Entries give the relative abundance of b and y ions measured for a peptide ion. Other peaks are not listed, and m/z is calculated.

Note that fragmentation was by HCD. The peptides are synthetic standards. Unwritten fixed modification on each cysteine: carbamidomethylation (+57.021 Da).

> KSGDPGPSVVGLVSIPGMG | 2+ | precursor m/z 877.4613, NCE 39
mass_to_charge:207.080 ab:265 id:y2
mass_to_charge:264.101 ab:140 id:y3
mass_to_charge:361.154 ab:999 id:y4
mass_to_charge:388.183 ab:154 id:b4
mass_to_charge:413.209 ab:24 id:b9(2+)
mass_to_charge:474.238 ab:23 id:y5
mass_to_charge:491.254 ab:83 id:b11(2+)
mass_to_charge:542.257 ab:40 id:b6
mass_to_charge:547.796 ab:31 id:b12(2+)
mass_to_charge:726.342 ab:60 id:b8
mass_to_charge:825.410 ab:149 id:b9
mass_to_charge:924.479 ab:99 id:b10
mass_to_charge:981.500 ab:191 id:b11
mass_to_charge:1094.584 ab:104 id:b12
mass_to_charge:1193.652 ab:26 id:b13
mass_to_charge:1280.684 ab:28 id:b14
mass_to_charge:1393.769 ab:19 id:b15

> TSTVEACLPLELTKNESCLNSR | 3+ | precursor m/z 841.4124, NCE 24
mass_to_charge:175.119 ab:47 id:y1
mass_to_charge:189.087 ab:104 id:b2
mass_to_charge:290.135 ab:116 id:b3
mass_to_charge:389.203 ab:68 id:b4
mass_to_charge:518.246 ab:82 id:b5
mass_to_charge:589.283 ab:58 id:b6
mass_to_charge:725.851 ab:59 id:y12(2+)
mass_to_charge:830.920 ab:725 id:y14(2+)
mass_to_charge:887.462 ab:225 id:y15(2+)
mass_to_charge:967.477 ab:531 id:y16(2+)
mass_to_charge:1002.996 ab:847 id:y17(2+)
mass_to_charge:1067.517 ab:999 id:y18(2+)
mass_to_charge:1117.051 ab:358 id:y19(2+)
mass_to_charge:1167.575 ab:162 id:y20(2+)

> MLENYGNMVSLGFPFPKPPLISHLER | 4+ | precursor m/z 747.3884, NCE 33
mass_to_charge:175.119 ab:130 id:y1
mass_to_charge:245.132 ab:458 id:b2
mass_to_charge:277.656 ab:33 id:y4(2+)
mass_to_charge:304.162 ab:29 id:y2
mass_to_charge:321.172 ab:39 id:y5(2+)
mass_to_charge:374.174 ab:105 id:b3
mass_to_charge:377.714 ab:18 id:y6(2+)
mass_to_charge:417.246 ab:50 id:y3
mass_to_charge:429.591 ab:27 id:y11(3+)
mass_to_charge:478.614 ab:28 id:y12(3+)
mass_to_charge:482.782 ab:48 id:y8(2+)
mass_to_charge:488.217 ab:85 id:b4
mass_to_charge:510.965 ab:160 id:y13(3+)
mass_to_charge:531.309 ab:999 id:y9(2+)
mass_to_charge:554.305 ab:44 id:y4
mass_to_charge:559.987 ab:38 id:y14(3+)
mass_to_charge:578.995 ab:18 id:y15(3+)
mass_to_charge:595.356 ab:41 id:y10(2+)
mass_to_charge:616.689 ab:23 id:y16(3+)
mass_to_charge:641.337 ab:146 id:y5
mass_to_charge:643.883 ab:388 id:y11(2+)
mass_to_charge:645.700 ab:18 id:y17(3+)
mass_to_charge:651.281 ab:85 id:b5
mass_to_charge:708.302 ab:23 id:b6
mass_to_charge:717.417 ab:102 id:y12(2+)
mass_to_charge:754.421 ab:63 id:y6
mass_to_charge:765.943 ab:619 id:y13(2+)
mass_to_charge:822.345 ab:135 id:b7
mass_to_charge:839.477 ab:113 id:y14(2+)
mass_to_charge:867.505 ab:20 id:y7
mass_to_charge:867.988 ab:338 id:y15(2+)
mass_to_charge:924.530 ab:135 id:y16(2+)
mass_to_charge:953.386 ab:138 id:b8
mass_to_charge:964.557 ab:91 id:y8
mass_to_charge:968.046 ab:559 id:y17(2+)
mass_to_charge:1017.580 ab:140 id:y18(2+)
mass_to_charge:1052.454 ab:23 id:b9
mass_to_charge:1061.610 ab:598 id:y9
mass_to_charge:1083.101 ab:35 id:y19(2+)
mass_to_charge:1168.633 ab:55 id:y21(2+)
mass_to_charge:1189.705 ab:30 id:y10
mass_to_charge:1286.758 ab:173 id:y11
mass_to_charge:1433.826 ab:17 id:y12
mass_to_charge:1530.879 ab:48 id:y13

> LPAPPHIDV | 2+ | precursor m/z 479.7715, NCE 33
mass_to_charge:118.086 ab:30 id:y1
mass_to_charge:211.144 ab:169 id:b2
mass_to_charge:233.113 ab:63 id:y2
mass_to_charge:282.181 ab:36 id:b3
mass_to_charge:307.176 ab:97 id:b6(2+)
mass_to_charge:339.184 ab:149 id:y6(2+)
mass_to_charge:346.197 ab:23 id:y3
mass_to_charge:374.703 ab:7 id:y7(2+)
mass_to_charge:379.234 ab:8 id:b4
mass_to_charge:421.232 ab:7 id:b8(2+)
mass_to_charge:423.229 ab:234 id:y8(2+)
mass_to_charge:476.287 ab:8 id:b5
mass_to_charge:483.256 ab:103 id:y4
mass_to_charge:580.309 ab:154 id:y5
mass_to_charge:613.346 ab:90 id:b6
mass_to_charge:677.362 ab:999 id:y6
mass_to_charge:726.430 ab:5 id:b7
mass_to_charge:748.399 ab:185 id:y7
mass_to_charge:845.452 ab:52 id:y8

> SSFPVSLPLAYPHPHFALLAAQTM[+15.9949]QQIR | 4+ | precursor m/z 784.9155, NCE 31
mass_to_charge:175.071 ab:143 id:b2
mass_to_charge:175.119 ab:412 id:y1
mass_to_charge:288.203 ab:206 id:y2
mass_to_charge:322.140 ab:110 id:b3
mass_to_charge:346.181 ab:32 id:y5(2+)
mass_to_charge:396.705 ab:40 id:y6(2+)
mass_to_charge:416.262 ab:205 id:y3
mass_to_charge:419.193 ab:136 id:b4
mass_to_charge:460.735 ab:55 id:y7(2+)
mass_to_charge:496.253 ab:90 id:y8(2+)
mass_to_charge:518.261 ab:50 id:b5
mass_to_charge:544.320 ab:553 id:y4
mass_to_charge:588.314 ab:35 id:y10(2+)
mass_to_charge:680.374 ab:113 id:y12(2+)
mass_to_charge:691.356 ab:487 id:y5
mass_to_charge:792.403 ab:999 id:y6
mass_to_charge:807.095 ab:44 id:y21(3+)
mass_to_charge:815.430 ab:102 id:b8
mass_to_charge:822.438 ab:39 id:y14(2+)
mass_to_charge:870.964 ab:107 id:y15(2+)
mass_to_charge:920.462 ab:634 id:y7
mass_to_charge:928.514 ab:97 id:b9
mass_to_charge:939.494 ab:132 id:y16(2+)
mass_to_charge:981.517 ab:94 id:b18(2+)
mass_to_charge:988.020 ab:245 id:y17(2+)
mass_to_charge:991.499 ab:527 id:y8
mass_to_charge:999.551 ab:126 id:b10
mass_to_charge:1062.536 ab:397 id:y9
mass_to_charge:1069.552 ab:44 id:y18(2+)
mass_to_charge:1105.070 ab:180 id:y19(2+)
mass_to_charge:1175.620 ab:114 id:y10
mass_to_charge:1210.139 ab:635 id:y21(2+)
mass_to_charge:1310.197 ab:237 id:y23(2+)
mass_to_charge:1359.731 ab:104 id:y24(2+)
mass_to_charge:1359.741 ab:104 id:y12

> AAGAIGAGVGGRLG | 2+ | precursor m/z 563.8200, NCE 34
mass_to_charge:143.081 ab:110 id:b2
mass_to_charge:189.123 ab:10 id:y2
mass_to_charge:200.103 ab:539 id:b3
mass_to_charge:271.140 ab:685 id:b4
mass_to_charge:308.182 ab:2 id:y7(2+)
mass_to_charge:343.701 ab:2 id:y8(2+)
mass_to_charge:345.224 ab:11 id:y3
mass_to_charge:372.212 ab:2 id:y9(2+)
mass_to_charge:384.224 ab:59 id:b5
mass_to_charge:402.246 ab:47 id:y4
mass_to_charge:428.754 ab:14 id:y10(2+)
mass_to_charge:441.246 ab:31 id:b6
mass_to_charge:459.267 ab:261 id:y5
mass_to_charge:512.283 ab:10 id:b7
mass_to_charge:526.304 ab:4 id:b13(2+)
mass_to_charge:558.336 ab:78 id:y6
mass_to_charge:569.304 ab:9 id:b8
mass_to_charge:615.357 ab:354 id:y7
mass_to_charge:668.373 ab:22 id:b9
mass_to_charge:686.394 ab:185 id:y8
mass_to_charge:725.394 ab:11 id:b10
mass_to_charge:743.416 ab:999 id:y9
mass_to_charge:856.500 ab:262 id:y10
mass_to_charge:927.537 ab:21 id:y11
mass_to_charge:938.517 ab:4 id:b12
mass_to_charge:984.559 ab:65 id:y12
mass_to_charge:1055.596 ab:5 id:y13

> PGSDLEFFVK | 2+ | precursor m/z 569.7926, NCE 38
mass_to_charge:147.113 ab:909 id:y1
mass_to_charge:155.081 ab:999 id:b2
mass_to_charge:242.114 ab:246 id:b3
mass_to_charge:246.181 ab:371 id:y2
mass_to_charge:357.140 ab:584 id:b4
mass_to_charge:393.250 ab:381 id:y3
mass_to_charge:470.225 ab:140 id:b5
mass_to_charge:540.318 ab:363 id:y4
mass_to_charge:599.267 ab:391 id:b6
mass_to_charge:669.361 ab:110 id:y5
mass_to_charge:746.336 ab:272 id:b7
mass_to_charge:782.445 ab:127 id:y6
mass_to_charge:897.472 ab:122 id:y7
mass_to_charge:984.504 ab:123 id:y8
mass_to_charge:1041.525 ab:385 id:y9

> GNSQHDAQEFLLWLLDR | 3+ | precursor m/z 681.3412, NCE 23
mass_to_charge:175.119 ab:63 id:y1
mass_to_charge:290.146 ab:181 id:y2
mass_to_charge:351.700 ab:93 id:y5(2+)
mass_to_charge:403.230 ab:345 id:y3
mass_to_charge:408.242 ab:108 id:y6(2+)
mass_to_charge:419.676 ab:14 id:b8(2+)
mass_to_charge:464.784 ab:27 id:y7(2+)
mass_to_charge:484.197 ab:113 id:b9(2+)
mass_to_charge:516.314 ab:439 id:y4
mass_to_charge:538.319 ab:16 id:y8(2+)
mass_to_charge:557.731 ab:411 id:b10(2+)
mass_to_charge:614.273 ab:634 id:b11(2+)
mass_to_charge:639.248 ab:10 id:b6
mass_to_charge:670.815 ab:336 id:b12(2+)
mass_to_charge:702.388 ab:999 id:y11(2+)
mass_to_charge:702.393 ab:999 id:y5
mass_to_charge:759.901 ab:11 id:y12(2+)
mass_to_charge:763.855 ab:207 id:b13(2+)
mass_to_charge:815.477 ab:532 id:y6
mass_to_charge:820.397 ab:112 id:b14(2+)
mass_to_charge:838.344 ab:43 id:b8
mass_to_charge:876.939 ab:41 id:b15(2+)
mass_to_charge:928.561 ab:176 id:y7
mass_to_charge:967.386 ab:115 id:b9
mass_to_charge:1075.630 ab:42 id:y8
mass_to_charge:1114.455 ab:104 id:b10
mass_to_charge:1204.672 ab:11 id:y9
mass_to_charge:1227.539 ab:124 id:b11
mass_to_charge:1340.623 ab:85 id:b12

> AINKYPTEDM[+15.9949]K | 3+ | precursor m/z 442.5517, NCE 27
mass_to_charge:147.113 ab:39 id:y1
mass_to_charge:185.128 ab:378 id:b2
mass_to_charge:294.148 ab:407 id:y2
mass_to_charge:299.171 ab:36 id:b3
mass_to_charge:344.195 ab:8 id:b6(2+)
mass_to_charge:368.663 ab:122 id:y6(2+)
mass_to_charge:409.175 ab:107 id:y3
mass_to_charge:427.266 ab:69 id:b4
mass_to_charge:450.194 ab:34 id:y7(2+)
mass_to_charge:514.242 ab:126 id:y8(2+)
mass_to_charge:538.218 ab:181 id:y4
mass_to_charge:571.263 ab:771 id:y9(2+)
mass_to_charge:590.330 ab:164 id:b5
mass_to_charge:627.805 ab:96 id:y10(2+)
mass_to_charge:639.265 ab:160 id:y5
mass_to_charge:736.318 ab:999 id:y6
mass_to_charge:899.382 ab:440 id:y7
mass_to_charge:1027.476 ab:13 id:y8

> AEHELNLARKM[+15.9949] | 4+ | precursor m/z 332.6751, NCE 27
mass_to_charge:166.053 ab:212 id:y1
mass_to_charge:169.577 ab:57 id:b3(2+)
mass_to_charge:261.147 ab:223 id:y4(2+)
mass_to_charge:294.148 ab:96 id:y2
mass_to_charge:317.689 ab:402 id:y5(2+)
mass_to_charge:338.146 ab:308 id:b3
mass_to_charge:374.710 ab:342 id:y6(2+)
mass_to_charge:376.538 ab:576 id:y9(3+)
mass_to_charge:419.552 ab:242 id:y10(3+)
mass_to_charge:431.252 ab:178 id:y7(2+)
mass_to_charge:450.249 ab:206 id:y3
mass_to_charge:467.188 ab:276 id:b4
mass_to_charge:495.774 ab:405 id:y8(2+)
mass_to_charge:521.286 ab:999 id:y4
mass_to_charge:634.370 ab:235 id:y5
mass_to_charge:748.413 ab:193 id:y6

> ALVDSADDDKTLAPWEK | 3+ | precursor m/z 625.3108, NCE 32
mass_to_charge:147.113 ab:165 id:y1
mass_to_charge:185.128 ab:965 id:b2
mass_to_charge:276.155 ab:195 id:y2
mass_to_charge:280.147 ab:14 id:y4(2+)
mass_to_charge:284.197 ab:61 id:b3
mass_to_charge:399.224 ab:17 id:b4
mass_to_charge:462.235 ab:111 id:y3
mass_to_charge:486.256 ab:9 id:b5
mass_to_charge:486.779 ab:22 id:y8(2+)
mass_to_charge:544.293 ab:53 id:y9(2+)
mass_to_charge:559.287 ab:999 id:y4
mass_to_charge:566.262 ab:10 id:b11(2+)
mass_to_charge:601.806 ab:65 id:y10(2+)
mass_to_charge:630.325 ab:333 id:y5
mass_to_charge:659.320 ab:113 id:y11(2+)
mass_to_charge:694.838 ab:161 id:y12(2+)
mass_to_charge:738.354 ab:567 id:y13(2+)
mass_to_charge:743.409 ab:138 id:y6
mass_to_charge:787.347 ab:132 id:b8
mass_to_charge:795.868 ab:905 id:y14(2+)
mass_to_charge:844.456 ab:243 id:y7
mass_to_charge:845.402 ab:791 id:y15(2+)
mass_to_charge:901.944 ab:26 id:y16(2+)
mass_to_charge:972.551 ab:101 id:y8
mass_to_charge:1087.578 ab:90 id:y9
mass_to_charge:1131.516 ab:155 id:b11
mass_to_charge:1202.605 ab:70 id:y10
mass_to_charge:1244.600 ab:6 id:b12
mass_to_charge:1317.632 ab:91 id:y11
mass_to_charge:1388.669 ab:23 id:y12
mass_to_charge:1475.701 ab:22 id:y13
mass_to_charge:1590.728 ab:8 id:y14